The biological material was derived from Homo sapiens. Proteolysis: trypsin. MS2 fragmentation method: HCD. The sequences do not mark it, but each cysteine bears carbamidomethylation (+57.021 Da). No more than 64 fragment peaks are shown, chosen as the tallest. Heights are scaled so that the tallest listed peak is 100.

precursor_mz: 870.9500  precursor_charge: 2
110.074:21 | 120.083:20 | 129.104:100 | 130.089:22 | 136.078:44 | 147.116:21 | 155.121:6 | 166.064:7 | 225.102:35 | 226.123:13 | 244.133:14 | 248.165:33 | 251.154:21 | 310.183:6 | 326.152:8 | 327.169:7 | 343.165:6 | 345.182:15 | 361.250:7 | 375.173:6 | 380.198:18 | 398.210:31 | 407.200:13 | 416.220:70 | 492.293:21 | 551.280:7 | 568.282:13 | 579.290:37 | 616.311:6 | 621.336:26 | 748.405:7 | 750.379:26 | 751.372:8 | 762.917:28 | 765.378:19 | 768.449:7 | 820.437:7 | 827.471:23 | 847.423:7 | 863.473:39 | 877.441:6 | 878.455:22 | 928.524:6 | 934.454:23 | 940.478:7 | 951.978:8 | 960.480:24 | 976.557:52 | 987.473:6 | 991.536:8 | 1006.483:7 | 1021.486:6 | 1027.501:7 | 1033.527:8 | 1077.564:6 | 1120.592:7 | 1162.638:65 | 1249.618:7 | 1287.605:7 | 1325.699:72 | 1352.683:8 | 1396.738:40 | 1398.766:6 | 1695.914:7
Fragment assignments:
147.116,y1
248.165,y2
361.250,y3
492.293,y4
621.336,y5
750.379,y6
863.473,y7
976.557,y8
1162.638,y9
1325.699,y10
1396.738,y11
762.917,y12++
820.437,y13++
345.182,b3
416.220,b4
579.290,b5
878.455,b7
991.536,b8
1120.592,b9
1249.618,b10
129.104,y1-H2O
130.089,y1-NH3
327.169,b3-H2O
398.210,b4-H2O
616.311,b10-H2O++
244.133,internal-DK
136.078,imm(Y)
Top candidate: TDKAYWLLEEMLTK
Estimated probability: 99%
PTMs: none
Calculated mass: 1739.8804 Da
Share of listed intensity explained: 67%
Bond coverage: 13 of 13
Organism: Homo sapiens